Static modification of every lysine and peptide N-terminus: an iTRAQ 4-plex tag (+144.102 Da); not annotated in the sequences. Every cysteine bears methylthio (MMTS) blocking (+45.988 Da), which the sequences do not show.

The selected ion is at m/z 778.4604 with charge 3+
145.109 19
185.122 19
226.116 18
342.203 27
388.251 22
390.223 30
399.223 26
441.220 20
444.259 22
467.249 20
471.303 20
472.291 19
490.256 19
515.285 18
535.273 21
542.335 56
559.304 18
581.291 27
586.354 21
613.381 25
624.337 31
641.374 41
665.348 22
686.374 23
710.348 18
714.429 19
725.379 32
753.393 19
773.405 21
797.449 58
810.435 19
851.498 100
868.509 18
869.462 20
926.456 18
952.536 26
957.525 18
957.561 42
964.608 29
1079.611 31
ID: NVLAATTAALALDIPIPQIQR
Confidence in the match: 0.90
Elemental formula: C102[13C]3H181N28[15N]O30
Theoretical neutral mass: 2332.3600 Da
Explained intensity: 48%
Bonds covered: 9 of 20
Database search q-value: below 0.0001
Fragment ions: {"tag ion": 145.109, "int(LDI)": 342.203, "b3": 471.303, "b4": 542.335, "b5": 613.381, "y5-NH3": 624.337, "y5": 641.374, "b6": 714.429, "b7-H2O": 797.449, "y7": 851.498, "b8-H2O": 868.509, "b9": 957.561, "y8": 964.608, "y9": 1079.611}

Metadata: organism=Acidithiobacillus ferrooxidans ATCC 53993. The sample: strain: ATCC 53993; material: cells; itraq mix: control (114), adapted to 100 mM CdSO4 (115), 60 min shock in 75 mM CdSO4 (116). Proteins were proteolysed with trypsin. MS/MS acquired on TripleTOF 5600.